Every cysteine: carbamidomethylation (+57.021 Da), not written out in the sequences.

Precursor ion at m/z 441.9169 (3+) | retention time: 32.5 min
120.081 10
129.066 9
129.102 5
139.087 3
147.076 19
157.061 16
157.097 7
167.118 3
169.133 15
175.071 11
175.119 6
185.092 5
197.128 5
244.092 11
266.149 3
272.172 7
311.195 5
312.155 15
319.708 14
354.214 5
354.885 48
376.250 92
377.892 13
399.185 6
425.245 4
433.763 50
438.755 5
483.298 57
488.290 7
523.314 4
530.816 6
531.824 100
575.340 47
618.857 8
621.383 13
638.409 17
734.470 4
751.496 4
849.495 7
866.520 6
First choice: SSSPVDLPLRPR
ID confidence: 0.99
Not ruled out: nothing close
Elemental formula: C57H98N18O18
Precursor error: -1.3 ppm
Share of listed intensity explained: 89%
Bonds covered: 9 of 11
Order not shown by the fragments: P8-R10
Explained peaks:
y1	175.12
y2	272.17
y5	638.41
y5++	319.71
y6	751.50
y6++	376.25
y7	866.52
y7++	433.76
y8++	483.30
y9++	531.82
y9+++	354.89
y10++	575.34
y11++	618.86
b2	175.07
y5-NH3	621.38
y5-NH3++	311.20
y6-NH3	734.47
y7-NH3	849.50
y9-NH3++	523.31
b2-H2O	157.06
b3-H2O	244.09
a2	147.08
internal SP-CO	157.10
internal PV-CO	169.13
internal SP	185.09
internal PV	197.13
internal PVD	312.16
internal SPVD	399.19

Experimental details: Sample details: run type: standard. Ions fragmented via HCD. The sample consists of synthetic peptides.